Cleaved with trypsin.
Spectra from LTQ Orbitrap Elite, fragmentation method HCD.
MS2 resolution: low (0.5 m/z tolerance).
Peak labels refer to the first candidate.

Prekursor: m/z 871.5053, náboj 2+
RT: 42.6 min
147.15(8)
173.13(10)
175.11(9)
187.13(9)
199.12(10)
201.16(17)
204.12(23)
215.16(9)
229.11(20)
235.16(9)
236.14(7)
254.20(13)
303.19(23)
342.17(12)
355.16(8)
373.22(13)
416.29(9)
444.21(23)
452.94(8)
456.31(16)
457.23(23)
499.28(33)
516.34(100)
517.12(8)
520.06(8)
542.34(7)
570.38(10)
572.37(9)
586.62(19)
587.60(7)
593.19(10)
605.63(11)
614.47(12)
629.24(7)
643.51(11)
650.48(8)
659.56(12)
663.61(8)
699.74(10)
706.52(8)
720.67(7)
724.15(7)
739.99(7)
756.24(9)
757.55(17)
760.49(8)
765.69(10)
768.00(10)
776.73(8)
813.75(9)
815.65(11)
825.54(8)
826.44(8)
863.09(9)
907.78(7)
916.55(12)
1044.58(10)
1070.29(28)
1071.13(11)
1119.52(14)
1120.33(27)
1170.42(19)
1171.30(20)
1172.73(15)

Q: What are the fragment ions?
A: b4 = 457.23; y3 = 303.19; y2 = 204.12; b2 = 229.11; a2 = 201.16; y15 2+ = 757.55; y12 = 1172.73; y10 = 916.55; b3 = 342.17; b12 2+ = 614.47; y9 = 815.65; y13 2+ = 643.51; y11 = 1044.58; b5 = 570.38; y4 = 416.29; y6 = 572.37; y2-NH3 = 187.13; y1 = 147.15; b7 = 826.44; a5 = 542.34

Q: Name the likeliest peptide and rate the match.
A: DIIDLKQTGVSGVIVGK (confident, 99%)

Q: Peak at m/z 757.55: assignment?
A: For m/z 757.55, the assignment is y15 2+: the last 15 residues (IDLKQTGVSGVIVGK), charge 2+.